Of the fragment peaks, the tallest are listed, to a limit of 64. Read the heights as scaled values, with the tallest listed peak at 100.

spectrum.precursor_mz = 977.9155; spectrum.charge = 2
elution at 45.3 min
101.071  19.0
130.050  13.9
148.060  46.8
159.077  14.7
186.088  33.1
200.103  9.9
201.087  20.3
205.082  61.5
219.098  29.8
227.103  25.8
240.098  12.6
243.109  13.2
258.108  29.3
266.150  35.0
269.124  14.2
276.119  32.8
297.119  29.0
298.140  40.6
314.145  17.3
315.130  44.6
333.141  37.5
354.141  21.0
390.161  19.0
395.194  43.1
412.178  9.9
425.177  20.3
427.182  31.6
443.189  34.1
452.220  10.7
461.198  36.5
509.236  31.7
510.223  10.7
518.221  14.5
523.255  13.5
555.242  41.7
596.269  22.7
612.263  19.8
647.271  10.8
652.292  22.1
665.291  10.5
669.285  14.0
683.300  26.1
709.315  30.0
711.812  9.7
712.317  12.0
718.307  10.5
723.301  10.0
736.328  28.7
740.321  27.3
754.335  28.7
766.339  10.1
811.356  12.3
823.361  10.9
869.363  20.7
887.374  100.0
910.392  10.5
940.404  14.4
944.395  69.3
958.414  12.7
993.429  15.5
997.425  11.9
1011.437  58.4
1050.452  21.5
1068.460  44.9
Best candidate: (cam)-AADPPAENSSAPEAEQGGAE (0.40); alternatively AAD(cam)PPAENSSAPEAEQGGAE (0.15)
Precursor neutral mass: 1953.816 Da
Matched peaks for the first candidate: y_9 (887.374), y_1 (148.060), b_11 (1068.460), b_3 (315.130), int(PPAE) (395.194), int(PEAEQ) (555.242), int(PAE) (298.140), y_4 (333.141), y_5 (461.198), int(PPA) (266.150), y_5-H2O (443.189), int(QG) (186.088), y_3 (276.119), b_5 (509.236), int(PEAE) (427.182), b_7 (709.315), y_2 (219.098), y_3-H2O (258.108), b_3-H2O (297.119), int(PE) (227.103), int(PPAENS) (596.269), b_11-H2O (1050.452), y_9-H2O (869.363), y_2-H2O (201.087), int(PEAEQG) (612.263), a_1 (101.071), int(QGGA) (314.145), int(SA) (159.077), y_10-H2O (940.404), y_1-H2O (130.050), int(QGG) (243.109), y_10 (958.414), b_10 (997.425), b_8 (823.361), b_9 (910.392), b_4 (412.178), b_2 (200.103)

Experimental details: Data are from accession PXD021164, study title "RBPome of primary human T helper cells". The sample comes from Homo sapiens. Sample details: material: CD4+ T helper cells (TH0 culture); treatment: UV crosslinking; extract: oligo-dT RNA interactome capture eluate, RNase treated. Protein cleavage by trypsin. Instrument used: Q Exactive HF. Fragmentation used: HCD.